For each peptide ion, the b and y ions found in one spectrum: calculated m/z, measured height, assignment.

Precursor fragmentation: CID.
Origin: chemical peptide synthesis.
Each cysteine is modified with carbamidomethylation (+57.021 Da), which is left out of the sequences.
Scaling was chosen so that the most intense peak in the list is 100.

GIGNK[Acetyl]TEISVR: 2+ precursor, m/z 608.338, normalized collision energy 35
175.119 (Intensität 5) y1
228.134 (Intensität 1) b3
274.187 (Intensität 11) y2
342.177 (Intensität 17) b4
361.219 (Intensität 90) y3
437.753 (Intensität 13) y7^2
474.303 (Intensität 52) y4
494.775 (Intensität 48) y8^2
512.283 (Intensität 22) b5
523.285 (Intensität 81) y9^2
579.828 (Intensität 5) y10^2
603.346 (Intensität 4) y5
613.330 (Intensität 4) b6
704.394 (Intensität 100) y6
742.373 (Intensität 8) b7
855.457 (Intensität 30) b8
874.499 (Intensität 25) y7
942.489 (Intensität 6) b9
988.542 (Intensität 5) y8
1041.557 (Intensität 8) b10
1045.564 (Intensität 33) y9

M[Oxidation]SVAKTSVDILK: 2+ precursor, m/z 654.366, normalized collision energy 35
235.075 (Intensität 27) b2
260.197 (Intensität 40) y2
334.143 (Intensität 47) b3
361.181 (Intensität 13) b7^2
373.281 (Intensität 73) y3
388.232 (Intensität 33) y7^2
405.180 (Intensität 13) b4
410.715 (Intensität 7) b8^2
468.229 (Intensität 33) b9^2
487.798 (Intensität 7) y9^2
488.308 (Intensität 13) y4
524.771 (Intensität 40) b10^2
533.275 (Intensität 93) b5
537.332 (Intensität 33) y10^2
580.848 (Intensität 13) y11^2
581.313 (Intensität 27) b11^2
587.376 (Intensität 20) y5
634.323 (Intensität 40) b6
674.408 (Intensität 40) y6
721.355 (Intensität 20) b7
775.456 (Intensität 100) y7
820.423 (Intensität 13) b8
903.551 (Intensität 73) y8
935.450 (Intensität 93) b9
974.588 (Intensität 93) y9
1048.534 (Intensität 73) b10
1073.656 (Intensität 13) y10
1160.688 (Intensität 20) y11
1161.618 (Intensität 87) b11

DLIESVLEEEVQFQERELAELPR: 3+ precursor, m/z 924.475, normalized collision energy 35
272.172 (Intensität 1) y2
342.202 (Intensität 5) b3
385.256 (Intensität 10) y3
414.235 (Intensität 2) y7^2
471.245 (Intensität 6) b4
492.285 (Intensität 2) y8^2
514.298 (Intensität 8) y4
556.807 (Intensität 3) y9^2
558.277 (Intensität 5) b5
585.336 (Intensität 19) y5
620.836 (Intensität 9) y10^2
657.345 (Intensität 7) b6
694.370 (Intensität 27) y11^2
698.420 (Intensität 5) y6
758.399 (Intensität 10) y12^2
770.429 (Intensität 9) b7
807.934 (Intensität 13) y13^2
827.462 (Intensität 3) y7
872.455 (Intensität 19) y14^2
899.472 (Intensität 4) b8
936.976 (Intensität 25) y15^2
972.981 (Intensität 3) b16^2
983.563 (Intensität 4) y8
1001.497 (Intensität 52) y16^2
1028.515 (Intensität 5) b9
1037.502 (Intensität 15) b17^2
1058.039 (Intensität 100) y17^2
1094.044 (Intensität 8) b18^2
1107.574 (Intensität 21) y18^2
1129.563 (Intensität 16) b19^2
1151.090 (Intensität 47) y19^2
1157.557 (Intensität 9) b10
1194.084 (Intensität 17) b20^2
1215.611 (Intensität 65) y20^2
1250.626 (Intensität 13) b21^2
1256.626 (Intensität 8) b11
1272.153 (Intensität 25) y21^2
1384.684 (Intensität 3) b12
1531.753 (Intensität 3) b13